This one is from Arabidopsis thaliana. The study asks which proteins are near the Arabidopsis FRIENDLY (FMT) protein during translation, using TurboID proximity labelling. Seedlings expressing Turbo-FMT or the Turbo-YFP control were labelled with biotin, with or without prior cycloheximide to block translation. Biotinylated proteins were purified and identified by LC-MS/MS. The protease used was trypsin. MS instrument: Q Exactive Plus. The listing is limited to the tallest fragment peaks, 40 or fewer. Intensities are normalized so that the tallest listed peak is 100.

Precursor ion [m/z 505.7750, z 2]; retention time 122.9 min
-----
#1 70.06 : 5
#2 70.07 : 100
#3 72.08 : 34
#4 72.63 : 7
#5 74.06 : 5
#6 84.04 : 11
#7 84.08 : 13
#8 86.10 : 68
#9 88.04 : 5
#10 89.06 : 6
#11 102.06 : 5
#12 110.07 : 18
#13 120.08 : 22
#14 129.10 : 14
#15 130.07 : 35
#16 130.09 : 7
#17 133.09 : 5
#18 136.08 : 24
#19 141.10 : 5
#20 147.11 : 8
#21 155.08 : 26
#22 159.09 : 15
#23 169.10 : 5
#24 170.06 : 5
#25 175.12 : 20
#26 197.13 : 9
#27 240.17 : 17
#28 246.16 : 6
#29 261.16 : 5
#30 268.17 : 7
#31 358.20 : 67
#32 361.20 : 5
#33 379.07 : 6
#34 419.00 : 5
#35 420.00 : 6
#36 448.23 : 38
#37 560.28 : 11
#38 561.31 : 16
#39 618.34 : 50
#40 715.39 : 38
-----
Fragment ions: y1 175.12, y2 361.20, y3 448.23, y4 561.31, y5 618.34, y6 715.39, y6++ 358.20, a1 84.04, a2 197.13, a3 268.17, int. AP-CO 141.10, int. PG 155.08, int. AP 169.10, imm(P) 70.07, imm(L/I) 86.10, imm(W) 159.09
Candidates:
1. (pyro)-QLAPGISWR - 99%
Mods: cyclisation to pyroglutamate on the N-terminus
Formula: C47H71N13O12
Monoisotopic mass: 1009.5345 Da
Precursor error: +0.9 ppm
Share of listed intensity explained: 64%
Residues the ladder does not order: Q1-A3